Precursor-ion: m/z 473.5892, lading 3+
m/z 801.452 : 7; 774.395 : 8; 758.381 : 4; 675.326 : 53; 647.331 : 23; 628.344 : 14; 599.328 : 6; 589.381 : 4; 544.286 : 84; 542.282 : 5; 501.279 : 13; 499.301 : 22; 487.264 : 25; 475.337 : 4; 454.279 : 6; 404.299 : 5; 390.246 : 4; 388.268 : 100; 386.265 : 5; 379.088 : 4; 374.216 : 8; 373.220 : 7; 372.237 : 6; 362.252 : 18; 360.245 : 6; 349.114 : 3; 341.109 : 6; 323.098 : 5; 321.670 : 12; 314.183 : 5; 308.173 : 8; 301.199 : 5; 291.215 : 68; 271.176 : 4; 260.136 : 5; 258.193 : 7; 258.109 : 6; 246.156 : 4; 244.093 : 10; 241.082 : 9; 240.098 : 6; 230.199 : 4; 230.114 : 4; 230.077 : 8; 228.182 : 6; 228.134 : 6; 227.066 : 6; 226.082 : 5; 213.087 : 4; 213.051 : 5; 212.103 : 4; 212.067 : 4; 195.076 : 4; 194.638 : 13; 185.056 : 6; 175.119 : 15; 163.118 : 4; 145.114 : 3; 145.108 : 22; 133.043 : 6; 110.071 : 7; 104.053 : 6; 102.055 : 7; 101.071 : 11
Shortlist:
  (+144.10)-LNDGMVQEPK(+144.10)	0.99
Modified residues: an iTRAQ 4-plex tag on the N-terminus and an iTRAQ 4-plex tag on K10; Error: -1.5 ppm; Share of listed intensity explained: 67%; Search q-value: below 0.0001; Order not fixed by the main ion series: Q7-E8
Peak labels: y1 at 291.215; y2 at 388.268; y2 2+ at 194.638; b1 at 258.193; b2 at 372.237; b3 at 487.264; b4 at 544.286; b5 at 675.326; b6 at 774.395; y3-H2O at 499.301; y4-NH3 at 628.344; y4-H2O 2+ at 314.183; a1 at 230.199; a5 at 647.331; VQ internal at 228.134; ND internal at 230.077; QE-CO internal at 230.114; QE-H2O internal at 240.098; QE internal at 258.109; imm(Q) at 101.071; imm(E) at 102.055; imm(M) at 104.053; tag ion at 145.108

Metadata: The sample comes from Mus musculus. Proteolysis was carried out with trypsin. What were the spectra measured on? Q Exactive.